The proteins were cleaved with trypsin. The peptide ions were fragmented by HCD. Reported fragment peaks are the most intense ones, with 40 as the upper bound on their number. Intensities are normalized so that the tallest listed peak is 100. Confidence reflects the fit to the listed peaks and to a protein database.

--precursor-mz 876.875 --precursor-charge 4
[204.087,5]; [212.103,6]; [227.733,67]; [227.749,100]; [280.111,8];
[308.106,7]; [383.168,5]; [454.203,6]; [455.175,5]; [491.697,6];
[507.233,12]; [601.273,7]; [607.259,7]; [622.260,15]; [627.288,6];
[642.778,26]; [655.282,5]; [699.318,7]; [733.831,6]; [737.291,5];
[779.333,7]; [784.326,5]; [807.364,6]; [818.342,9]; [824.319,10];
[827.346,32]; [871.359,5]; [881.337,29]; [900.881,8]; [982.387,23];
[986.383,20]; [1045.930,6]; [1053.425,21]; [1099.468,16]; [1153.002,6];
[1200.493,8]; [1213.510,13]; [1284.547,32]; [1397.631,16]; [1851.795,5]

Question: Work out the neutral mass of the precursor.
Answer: 3503.471 Da; that is (m/z − 1.00728) times 4.

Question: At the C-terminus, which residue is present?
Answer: Arginine, symbol R.

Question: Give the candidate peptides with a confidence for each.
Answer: [Gln->pyro-Glu]-QTFTGHESDINAIC[Carbamidomethyl]FFPNGNAFATGSDDATC[Carbamidomethyl]R
Confidence: high

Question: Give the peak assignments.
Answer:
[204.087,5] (unassigned); [212.103,6] (internal PN); [227.733,67] (unassigned); [227.749,100] (unassigned); [280.111,8] (internal C[Carbamidomethyl]F-CO);
[308.106,7] (internal C[Carbamidomethyl]F); [383.168,5] (internal PNGN); [454.203,6] (internal PNGNA); [455.175,5] (internal C[Carbamidomethyl]FF); [491.697,6] (y9 2+);
[507.233,12] (y4); [601.273,7] (internal PNGNAF); [607.259,7] (b11 2+); [622.260,15] (y5); [627.288,6] (a6);
[642.778,26] (b12 2+); [655.282,5] (b6); [699.318,7] (b13 2+); [733.831,6] (unassigned); [737.291,5] (y6);
[779.333,7] (b14 2+); [784.326,5] (b7); [807.364,6] (unassigned); [818.342,9] (y16-H2O 2+); [824.319,10] (y7);
[827.346,32] (y16 2+); [871.359,5] (b8); [881.337,29] (y8); [900.881,8] (y17 2+); [982.387,23] (y9);
[986.383,20] (b9); [1045.930,6] (unassigned); [1053.425,21] (y10); [1099.468,16] (b10); [1153.002,6] (b21 2+);
[1200.493,8] (y11); [1213.510,13] (b11); [1284.547,32] (b12); [1397.631,16] (b13); [1851.795,5] (b16)

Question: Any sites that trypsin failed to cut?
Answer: No missed sites.

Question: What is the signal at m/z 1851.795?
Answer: It is b16 at m/z 1851.795: the first 16 residues (QTFTGHESDINAICFF), charge 1+.